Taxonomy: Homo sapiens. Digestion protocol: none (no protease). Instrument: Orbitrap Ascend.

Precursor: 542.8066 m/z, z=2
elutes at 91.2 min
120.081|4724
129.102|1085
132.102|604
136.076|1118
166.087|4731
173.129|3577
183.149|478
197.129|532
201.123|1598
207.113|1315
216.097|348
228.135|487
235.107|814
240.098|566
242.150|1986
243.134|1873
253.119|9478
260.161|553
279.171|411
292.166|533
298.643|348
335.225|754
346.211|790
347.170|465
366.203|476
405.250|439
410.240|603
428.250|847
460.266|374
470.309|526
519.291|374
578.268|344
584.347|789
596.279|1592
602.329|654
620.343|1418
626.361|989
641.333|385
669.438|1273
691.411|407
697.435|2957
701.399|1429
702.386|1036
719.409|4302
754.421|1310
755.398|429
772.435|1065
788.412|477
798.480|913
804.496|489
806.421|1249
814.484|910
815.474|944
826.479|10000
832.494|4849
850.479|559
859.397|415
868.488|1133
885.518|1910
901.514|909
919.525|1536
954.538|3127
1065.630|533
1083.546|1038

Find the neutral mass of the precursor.
First m/z − 1.00728, then × 2: 1083.599 Da.

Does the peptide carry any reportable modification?
No, there is none to report.

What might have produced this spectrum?
  YKINTVISF - 99%

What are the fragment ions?
m/z 253.119: y2
m/z 832.494: b7
m/z 166.087: y1
m/z 120.081: immonium F
m/z 719.409: b6
m/z 919.525: b8
m/z 701.399: b6-H2O
m/z 620.343: b5
m/z 136.076: immonium Y
m/z 702.386: b6-NH3
m/z 815.474: b7-NH3
m/z 814.484: b7-H2O
m/z 901.514: b8-H2O
m/z 428.250: int INTV
m/z 235.107: y2-H2O
m/z 602.329: b5-H2O
m/z 292.166: b2
m/z 804.496: a7
m/z 228.135: int IN
m/z 366.203: y3
m/z 405.250: b3
m/z 691.411: a6
m/z 460.266: b8 2+
m/z 519.291: b4
m/z 216.097: int NT
Likely co-fragmented peptide: SLIRNLEQL/2 at m/z 543.32, with y1 132.102, b2 201.123, y2 260.161, b4 470.309, b6 697.435, y6 772.435, b7 826.479, y7 885.518, b8 954.538